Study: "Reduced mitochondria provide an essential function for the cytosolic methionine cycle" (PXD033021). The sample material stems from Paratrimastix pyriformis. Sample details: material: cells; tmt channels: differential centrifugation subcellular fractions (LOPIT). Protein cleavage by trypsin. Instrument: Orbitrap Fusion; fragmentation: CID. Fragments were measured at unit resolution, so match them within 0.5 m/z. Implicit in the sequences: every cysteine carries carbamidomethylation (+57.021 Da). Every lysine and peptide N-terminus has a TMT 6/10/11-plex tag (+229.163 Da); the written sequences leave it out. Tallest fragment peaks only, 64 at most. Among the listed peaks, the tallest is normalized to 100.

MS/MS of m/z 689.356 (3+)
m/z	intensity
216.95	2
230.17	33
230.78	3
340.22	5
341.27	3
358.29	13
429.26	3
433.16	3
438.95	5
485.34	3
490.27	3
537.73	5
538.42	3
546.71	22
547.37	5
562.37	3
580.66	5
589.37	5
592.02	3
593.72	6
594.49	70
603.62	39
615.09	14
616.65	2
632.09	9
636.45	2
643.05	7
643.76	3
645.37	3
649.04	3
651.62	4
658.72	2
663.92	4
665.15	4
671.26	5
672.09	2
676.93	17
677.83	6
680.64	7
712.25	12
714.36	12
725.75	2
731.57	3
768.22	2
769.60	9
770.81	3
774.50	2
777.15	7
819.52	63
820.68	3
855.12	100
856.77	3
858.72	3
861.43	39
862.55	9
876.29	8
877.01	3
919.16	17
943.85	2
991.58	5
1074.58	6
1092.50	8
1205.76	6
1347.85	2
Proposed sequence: M(+15.99)LVGMVDTIFADVAQPN
Confidence: 0.95
Formula: C88[13C]4H149N20[15N]O28S2 | Explained intensity: 74% | Protein: rRNA 2'-O-methyltransferase fibrillarin (PAPYR_3237, A0ABQ8UQ75) | Residues the ladder does not order: M1-L2, G4-V6, D12-V13, P16-N17
Peak annotations: 230.17 y2; 358.29 y3; 429.26 y4; 714.36 y7; 861.43 y8; 490.27 b2; 589.37 b3; 876.29 b6; 991.58 b7; 1092.50 b8; 546.71 b8^2; 1205.76 b9; 603.62 b9^2; 676.93 b10^2; 712.25 b11^2; 819.52 b13^2; 855.12 b14^2; 919.16 b15^2; 340.22 y3-H2O; 1074.58 b8-H2O; 594.49 b9-H2O^2; 862.55 y8 13C